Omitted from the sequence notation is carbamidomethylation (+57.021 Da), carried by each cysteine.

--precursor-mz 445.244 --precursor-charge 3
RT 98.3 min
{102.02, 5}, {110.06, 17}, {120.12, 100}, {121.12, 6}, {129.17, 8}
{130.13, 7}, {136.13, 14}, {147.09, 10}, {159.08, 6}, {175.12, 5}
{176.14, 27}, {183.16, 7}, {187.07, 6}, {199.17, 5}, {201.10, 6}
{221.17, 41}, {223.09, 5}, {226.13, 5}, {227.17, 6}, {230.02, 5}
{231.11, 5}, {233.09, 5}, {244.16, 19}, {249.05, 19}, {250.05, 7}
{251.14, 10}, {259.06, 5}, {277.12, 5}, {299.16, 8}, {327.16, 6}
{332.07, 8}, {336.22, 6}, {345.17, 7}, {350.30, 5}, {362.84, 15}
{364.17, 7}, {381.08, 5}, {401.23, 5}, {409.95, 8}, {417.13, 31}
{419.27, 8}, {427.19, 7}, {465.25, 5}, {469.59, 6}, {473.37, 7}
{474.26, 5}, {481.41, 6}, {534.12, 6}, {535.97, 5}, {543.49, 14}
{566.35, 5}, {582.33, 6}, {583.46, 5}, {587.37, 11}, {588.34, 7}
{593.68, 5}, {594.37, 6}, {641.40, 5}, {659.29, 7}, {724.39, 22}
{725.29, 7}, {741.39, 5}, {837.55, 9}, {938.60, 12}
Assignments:
mz,ion
147.09,y1
244.16,y2
345.17,y3
587.37,y5
724.39,y6
837.55,y7
419.27,y7^2+
938.60,y8
543.49,y9^2+
249.05,b2
129.17,y1-H2O
226.13,y2-H2O
227.17,y2-NH3
327.16,y3-H2O
231.11,b2-H2O
221.17,a2
362.84,y6^2+ or y9^3+
110.06,imm. H
120.12,imm. F
725.29,y6 isotope
Leading candidate: FTFTLHLETPK (99%)
Modified residues: none | Molecular formula: C64H96N14O17 | Intensity explained: 52% | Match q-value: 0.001 | Observed mass: 1332.710 Da | Order taken from the database: F1-T2, L7-E8

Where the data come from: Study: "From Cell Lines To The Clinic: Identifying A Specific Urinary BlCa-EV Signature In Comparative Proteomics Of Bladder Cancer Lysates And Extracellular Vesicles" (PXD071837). The sample was obtained from Homo sapiens. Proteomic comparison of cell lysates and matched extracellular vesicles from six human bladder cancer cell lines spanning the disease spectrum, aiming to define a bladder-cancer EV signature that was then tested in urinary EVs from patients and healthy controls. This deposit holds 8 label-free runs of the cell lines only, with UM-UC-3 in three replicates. Digest: trypsin. The instrument was Orbitrap Eclipse, and the fragmentation method was HCD. MS2 resolution: low (0.5 m/z tolerance).